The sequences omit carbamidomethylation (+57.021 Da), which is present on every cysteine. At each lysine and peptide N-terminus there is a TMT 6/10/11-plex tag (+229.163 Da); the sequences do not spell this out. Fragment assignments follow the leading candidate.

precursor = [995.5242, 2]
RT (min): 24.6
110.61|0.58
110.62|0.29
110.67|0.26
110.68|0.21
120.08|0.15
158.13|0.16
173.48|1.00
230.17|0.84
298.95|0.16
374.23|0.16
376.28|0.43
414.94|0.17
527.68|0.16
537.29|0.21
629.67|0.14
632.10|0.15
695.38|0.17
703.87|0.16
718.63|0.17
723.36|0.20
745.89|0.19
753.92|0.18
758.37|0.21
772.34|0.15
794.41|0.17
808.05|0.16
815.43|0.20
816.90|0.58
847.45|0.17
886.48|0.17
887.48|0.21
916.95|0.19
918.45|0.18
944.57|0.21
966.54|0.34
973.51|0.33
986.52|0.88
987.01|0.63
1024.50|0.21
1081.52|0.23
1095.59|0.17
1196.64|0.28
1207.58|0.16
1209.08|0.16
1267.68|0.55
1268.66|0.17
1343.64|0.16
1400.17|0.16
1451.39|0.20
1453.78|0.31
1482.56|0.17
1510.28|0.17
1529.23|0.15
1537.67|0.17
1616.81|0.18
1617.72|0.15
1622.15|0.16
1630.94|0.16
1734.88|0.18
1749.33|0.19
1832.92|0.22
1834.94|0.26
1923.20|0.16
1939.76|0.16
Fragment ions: none made
First choice: no reliable match

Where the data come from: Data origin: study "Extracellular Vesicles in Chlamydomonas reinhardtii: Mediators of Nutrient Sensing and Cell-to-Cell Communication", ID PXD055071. Species: Chlamydomonas reinhardtii. The sample: material: extracellular vesicles from culture medium. Cleaved with trypsin. Recorded with HCD fragmentation (instrument: Orbitrap Fusion).